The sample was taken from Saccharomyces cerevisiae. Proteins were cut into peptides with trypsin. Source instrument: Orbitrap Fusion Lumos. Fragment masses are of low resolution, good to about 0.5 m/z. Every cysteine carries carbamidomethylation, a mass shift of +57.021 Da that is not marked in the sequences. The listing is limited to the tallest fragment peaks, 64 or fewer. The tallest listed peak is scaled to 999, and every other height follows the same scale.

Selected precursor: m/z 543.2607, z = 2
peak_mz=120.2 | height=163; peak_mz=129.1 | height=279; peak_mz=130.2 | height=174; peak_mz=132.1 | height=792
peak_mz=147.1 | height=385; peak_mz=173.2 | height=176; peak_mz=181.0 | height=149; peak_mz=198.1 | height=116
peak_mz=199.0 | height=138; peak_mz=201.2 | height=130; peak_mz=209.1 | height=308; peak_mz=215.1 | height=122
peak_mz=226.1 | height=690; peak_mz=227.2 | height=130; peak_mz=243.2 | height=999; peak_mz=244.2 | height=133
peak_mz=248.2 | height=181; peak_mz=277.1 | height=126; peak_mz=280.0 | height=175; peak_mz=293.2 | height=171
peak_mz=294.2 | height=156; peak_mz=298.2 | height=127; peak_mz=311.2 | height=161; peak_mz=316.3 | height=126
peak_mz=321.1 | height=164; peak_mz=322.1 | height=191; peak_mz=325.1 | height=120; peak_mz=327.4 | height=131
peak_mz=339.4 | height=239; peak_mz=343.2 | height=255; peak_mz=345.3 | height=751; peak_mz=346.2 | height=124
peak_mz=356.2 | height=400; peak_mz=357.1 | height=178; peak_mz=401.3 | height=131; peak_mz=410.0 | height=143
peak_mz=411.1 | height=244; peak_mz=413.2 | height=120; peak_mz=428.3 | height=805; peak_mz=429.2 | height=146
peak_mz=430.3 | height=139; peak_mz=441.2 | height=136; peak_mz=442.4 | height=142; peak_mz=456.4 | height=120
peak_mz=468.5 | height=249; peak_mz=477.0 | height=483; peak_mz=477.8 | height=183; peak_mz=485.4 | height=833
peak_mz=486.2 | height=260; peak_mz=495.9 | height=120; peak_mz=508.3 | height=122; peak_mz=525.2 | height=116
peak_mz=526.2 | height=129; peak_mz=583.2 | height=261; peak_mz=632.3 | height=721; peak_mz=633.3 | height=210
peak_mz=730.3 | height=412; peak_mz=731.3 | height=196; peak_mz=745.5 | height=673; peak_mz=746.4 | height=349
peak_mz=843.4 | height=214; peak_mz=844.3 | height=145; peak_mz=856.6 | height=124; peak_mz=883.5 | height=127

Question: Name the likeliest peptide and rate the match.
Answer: NQLFGT(ph)PTK, probability 0.99

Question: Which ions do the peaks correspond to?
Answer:
- imm F, 120.2
- y1-H2O, 129.1
- y1, 147.1
- a2, 215.1
- b2-NH3, 226.1
- b2, 243.2
- y2, 248.2
- y3, 345.3
- b3, 356.2
- y4-H3PO4, 428.3
- y4-H3PO4 isotope, 429.2
- y5-H3PO4, 485.4
- y4, 526.2
- y5, 583.2
- y6-H3PO4, 632.3
- y6-H3PO4 isotope, 633.3
- y6, 730.3
- y6 isotope, 731.3
- y7-H3PO4, 745.5
- y7-H3PO4 isotope, 746.4
- y7, 843.4
- y7 isotope, 844.3

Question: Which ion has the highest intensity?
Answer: The signal at m/z 243.2 corresponds to b2, namely the first 2 residues (NQ), charge 1+.

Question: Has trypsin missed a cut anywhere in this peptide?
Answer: No missed cleavages.

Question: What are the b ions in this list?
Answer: b2 and b3.

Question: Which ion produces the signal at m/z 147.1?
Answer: The peak at m/z 147.1 comes from y1, that is, the last residue (K), charge 1+.